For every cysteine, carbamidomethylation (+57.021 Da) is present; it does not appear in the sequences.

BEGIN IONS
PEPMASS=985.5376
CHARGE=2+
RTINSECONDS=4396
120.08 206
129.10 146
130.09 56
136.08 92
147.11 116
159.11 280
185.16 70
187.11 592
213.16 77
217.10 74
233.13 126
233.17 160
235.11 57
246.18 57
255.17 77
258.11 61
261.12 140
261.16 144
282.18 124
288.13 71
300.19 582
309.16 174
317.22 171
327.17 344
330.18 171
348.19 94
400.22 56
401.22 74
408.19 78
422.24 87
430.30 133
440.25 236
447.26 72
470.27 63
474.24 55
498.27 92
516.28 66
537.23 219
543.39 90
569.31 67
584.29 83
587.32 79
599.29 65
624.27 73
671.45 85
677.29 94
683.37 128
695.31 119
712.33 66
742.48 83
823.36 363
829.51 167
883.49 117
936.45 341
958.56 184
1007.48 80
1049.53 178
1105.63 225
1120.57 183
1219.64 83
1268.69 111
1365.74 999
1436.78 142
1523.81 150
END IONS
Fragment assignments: 120.08 = immonium F; 129.10 = y1-H2O; 130.09 = y1-NH3; 136.08 = immonium Y; 147.11 = y1; 159.11 = a2; 185.16 = int VL-CO; 187.11 = b2; 213.16 = int VL; 217.10 = int FS-H2O; 233.13 = int PY-CO; 233.17 = int LF-CO; 235.11 = int FS; 246.18 = y2; 261.12 = int PY; 261.16 = int LF; 282.18 = b3-H2O; 300.19 = b3; 317.22 = y3; 330.18 = int LFS-H2O; 348.19 = int LFS; 400.22 = int SAQI; 408.19 = int PYF; 430.30 = y4; 447.26 = b4; 516.28 = b5-H2O; 537.23 = int PYFE; 543.39 = y5; 587.32 = b6-H2O; 624.27 = int PYFES; 671.45 = y6; 683.37 = y12++; 742.48 = y7; 829.51 = y8; 958.56 = y9; 1105.63 = y10; 1268.69 = y11; 1365.74 = y12; 1436.78 = y13; 1523.81 = y14
Candidate: SVLFSAPYFESAQIIAVK
P(correct): 0.99
Modifications: none
Molecular formula: C94H144N20O26
Calculated mass: 1969.0561 Da
Explained intensity: 68%
Backbone bonds with an ion: 16 of 17
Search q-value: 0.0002
Neutral mass: 1969.061 Da

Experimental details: Cleavage enzyme: trypsin. Fragmentation: HCD; instrument: Orbitrap Exploris 480.